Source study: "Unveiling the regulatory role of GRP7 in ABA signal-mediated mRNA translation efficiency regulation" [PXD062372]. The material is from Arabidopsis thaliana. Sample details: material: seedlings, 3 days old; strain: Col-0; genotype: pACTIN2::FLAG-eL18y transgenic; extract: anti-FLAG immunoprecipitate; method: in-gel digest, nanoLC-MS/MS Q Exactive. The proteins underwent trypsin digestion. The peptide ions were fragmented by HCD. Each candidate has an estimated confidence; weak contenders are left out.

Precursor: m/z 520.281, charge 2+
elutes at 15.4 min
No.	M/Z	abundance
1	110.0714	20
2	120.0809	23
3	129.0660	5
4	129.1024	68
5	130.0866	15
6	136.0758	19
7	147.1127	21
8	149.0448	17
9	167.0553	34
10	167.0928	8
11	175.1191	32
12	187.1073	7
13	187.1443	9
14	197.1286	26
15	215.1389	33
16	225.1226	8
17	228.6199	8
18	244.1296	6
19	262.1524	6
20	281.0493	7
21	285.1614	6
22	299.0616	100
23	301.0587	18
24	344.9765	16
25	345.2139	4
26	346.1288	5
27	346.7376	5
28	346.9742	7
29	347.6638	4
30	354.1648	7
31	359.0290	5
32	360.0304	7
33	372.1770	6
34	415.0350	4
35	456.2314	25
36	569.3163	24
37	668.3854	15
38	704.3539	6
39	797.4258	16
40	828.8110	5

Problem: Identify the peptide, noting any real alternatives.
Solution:
1) ELEVIH[+57.0215]SR [90%]

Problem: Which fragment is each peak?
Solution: 110.0714 = imm H; 175.1191 = y1; 215.1389 = a2; 225.1226 = b2-H2O; 262.1524 = y2; 285.1614 = y4^2; 354.1648 = b3-H2O; 372.1770 = b3; 456.2314 = y3; 569.3163 = y4; 668.3854 = y5; 797.4258 = y6